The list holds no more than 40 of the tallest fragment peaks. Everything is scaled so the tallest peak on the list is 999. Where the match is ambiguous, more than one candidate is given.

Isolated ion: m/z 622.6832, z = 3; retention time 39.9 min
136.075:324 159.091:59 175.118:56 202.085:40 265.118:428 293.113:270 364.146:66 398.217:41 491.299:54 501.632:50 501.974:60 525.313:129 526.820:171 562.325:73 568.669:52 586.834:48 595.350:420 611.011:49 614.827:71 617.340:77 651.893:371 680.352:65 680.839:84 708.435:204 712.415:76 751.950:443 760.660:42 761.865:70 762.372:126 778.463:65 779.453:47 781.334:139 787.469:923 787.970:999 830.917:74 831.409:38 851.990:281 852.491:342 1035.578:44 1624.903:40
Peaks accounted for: 136.08 (imm Y), 175.12 (y1), 265.12 (a2), 293.11 (b2), 491.30 (y9(2+)), 501.63 (y14(3+)), 525.31 (y15(3+)), 526.82 (y10(2+)), 586.83 (y11-NH3(2+)), 595.35 (y11(2+)), 617.34 (b11-H2O(2+)), 651.89 (y12(2+)), 708.44 (y13(2+)), 712.42 (y7), 751.95 (y14(2+)), 778.46 (y15-H2O(2+)), 787.47 (y15(2+)), 787.97 (y15(2+)+i), 851.99 (y16(2+)), 852.49 (y16(2+)+i)
Likeliest peptide: YEASLIHALRPAGAQLR [confident]
Monoisotopic mass: 1865.0272 Da | Precursor mass error: +0.3 ppm | From protein: Wnt inhibitory factor 1 (WIF1, Q9Y5W5) | Position in protein: 341-357 | Protein's organism: Homo sapiens | Observed mass: 1865.028 Da | Residues the ladder does not order: L9-R10, P11-L16

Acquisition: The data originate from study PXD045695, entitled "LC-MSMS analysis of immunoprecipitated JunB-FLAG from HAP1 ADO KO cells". Sample organism: Homo sapiens. Conditions of this sample: strain: HAP1; material: cells; genotype: ADO knockout, transfected with JUNB-FLAG plasmid; health: chronic myelogenous leukemia derived cell line; treatment: non-targeting control siRNA; dose: 25 nM siRNA; medium: IMDM; extract: JUNB-FLAG immunoprecipitation (Flag-Trap), Arg-C digest. The mass spectrometer used was Orbitrap Eclipse, with HCD as the fragmentation method.